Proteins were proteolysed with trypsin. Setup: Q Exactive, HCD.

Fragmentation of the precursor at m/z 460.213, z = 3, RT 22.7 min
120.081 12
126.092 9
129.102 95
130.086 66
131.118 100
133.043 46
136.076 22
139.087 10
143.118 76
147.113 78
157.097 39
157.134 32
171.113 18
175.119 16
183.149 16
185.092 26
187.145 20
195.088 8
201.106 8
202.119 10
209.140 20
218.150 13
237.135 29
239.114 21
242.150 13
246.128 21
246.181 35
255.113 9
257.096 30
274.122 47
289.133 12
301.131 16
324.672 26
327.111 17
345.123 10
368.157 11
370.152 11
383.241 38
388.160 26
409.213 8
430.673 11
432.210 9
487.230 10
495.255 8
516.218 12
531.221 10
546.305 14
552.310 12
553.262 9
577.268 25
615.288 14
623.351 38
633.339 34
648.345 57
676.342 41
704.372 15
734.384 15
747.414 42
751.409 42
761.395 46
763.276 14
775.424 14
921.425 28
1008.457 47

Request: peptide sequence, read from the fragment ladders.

The precursor has m/z 460.213 and charge 3+, which gives a neutral mass of 1377.617 Da.

Reading from the C-terminal end, the y series starts at water plus a proton (19.018):
y1 147.113: +128.095 = K
y2 246.181: +99.068 = V
y3 383.241: +137.060 = H
y4 546.305: +163.064 = Y
y5 633.339: +87.034 = S
y6 704.372: +71.033 = A
y7 761.395: +57.023 = G
y8 921.425: +160.030 = C(+57.02)
y9 1008.457: +87.032 = S
Going from the last y ion to the whole peptide (MH+): 370.17 = unidentified residues

So far the sequence reads [gap 370.17]SC(+57.02)GASYHVK, with masses in place of the unread parts.

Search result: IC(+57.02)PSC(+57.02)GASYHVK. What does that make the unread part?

370.17 = IC(+57.02)P (calculated 370.167)
Total: 1377.617 Da calculated, 1377.617 Da from the precursor.

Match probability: 99%
Assignments: 129.10: y1-18; 147.11: y1; 130.09: y1-17; 274.12: b2; 1008.46: y9; 133.04: imm. C(cam); 761.40: y7; 383.24: y3; 246.18: y2; 633.34: y5; 921.43: y8; 388.16: int(SYH); 136.08: imm. Y; 246.13: a2; 327.11: int(C(+57.02)PS-18); 704.37: y6; 546.31: y4; 370.15: int(SYH-18); 487.23: int(SYHV); 345.12: int(C(+57.02)PS); 553.26: y10^2